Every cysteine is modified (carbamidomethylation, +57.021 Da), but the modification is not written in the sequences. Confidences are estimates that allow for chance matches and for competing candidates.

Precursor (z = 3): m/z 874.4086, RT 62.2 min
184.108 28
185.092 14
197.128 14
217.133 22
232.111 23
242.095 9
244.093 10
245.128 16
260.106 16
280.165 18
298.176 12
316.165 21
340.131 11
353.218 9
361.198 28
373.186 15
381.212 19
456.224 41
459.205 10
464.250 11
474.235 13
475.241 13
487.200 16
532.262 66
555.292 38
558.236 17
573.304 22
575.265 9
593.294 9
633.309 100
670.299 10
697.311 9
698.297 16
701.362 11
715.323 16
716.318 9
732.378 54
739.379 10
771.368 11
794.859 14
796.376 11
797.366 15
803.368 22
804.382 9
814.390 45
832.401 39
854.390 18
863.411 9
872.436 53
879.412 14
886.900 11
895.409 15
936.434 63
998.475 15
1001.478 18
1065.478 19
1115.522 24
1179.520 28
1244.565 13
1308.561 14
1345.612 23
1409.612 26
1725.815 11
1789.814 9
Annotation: 633.309 [y5] | 532.262 [y4] | 936.434 [y8] | 732.378 [y6] | 872.436 [y8-64] | 814.390 [b8-18] | 832.401 [b8] | 361.198 [y2] | 1179.520 [y10] | 1409.612 [y12] | 1115.522 [y10-64] | 1345.612 [y12-64] | 232.111 [a2] | 803.368 [y14^2+] | 217.133 [internal PF-28] | 573.304 [internal PFAGTV] | 316.165 [internal PFA] | 381.212 [internal VPSP] | 1065.478 [y9] | 1001.478 [y9-64] | 280.165 [internal TVP-18] | 558.236 [b5-17] | 487.200 [b4-17] | 260.106 [b2] | 245.128 [internal PF] | 715.323 [b7-18] | 373.186 [internal PFAG] | 895.409 [y16^2+] | 998.475 [b10-18] | 197.128 [internal VP] | 1308.561 [y11] | 185.092 [internal PS] | 879.412 [y7] | 794.859 [y14-17^2+] | 1244.565 [y11-64] | 475.241 [y3] | 474.235 [internal PFAGT] | 298.176 [internal TVP] | 771.368 [y14-64^2+] | 340.131 [b3-17] | 886.900 [y16-17^2+] | 1725.815 [y16-64] | 670.299 [internal PVTENE] | 244.093 [internal EN] | 575.265 [b5] | 1789.814 [y16] | 863.411 [y16-64^2+] | 242.095 [b2-18]
Shortlist:
1. QMPFAGTVPSPVTENEGM(+15.99)VTGNWR | 0.99
PTMs: oxidation on M18; Chemical formula: C113H173N31O37S2; Monoisotopic mass: 2620.2050 Da; Error: -0.4 ppm; Bond coverage: 15 of 23; Residues the ladder does not order: Q1-M2, P3-A5, G6-V8, P9-S10, P11-V12, W23-R24

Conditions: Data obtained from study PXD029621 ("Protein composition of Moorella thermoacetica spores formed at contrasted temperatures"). Species of origin: Moorella thermoacetica ATCC 39073. Sample details: strain: ATCC 39073; material: spores; treatment: sporulation at 55 °C; medium: meat liver agar; extract: total spore protein extract. Proteolysis: trypsin. Spectra were acquired by HCD fragmentation; the instrument was Exactive Plus.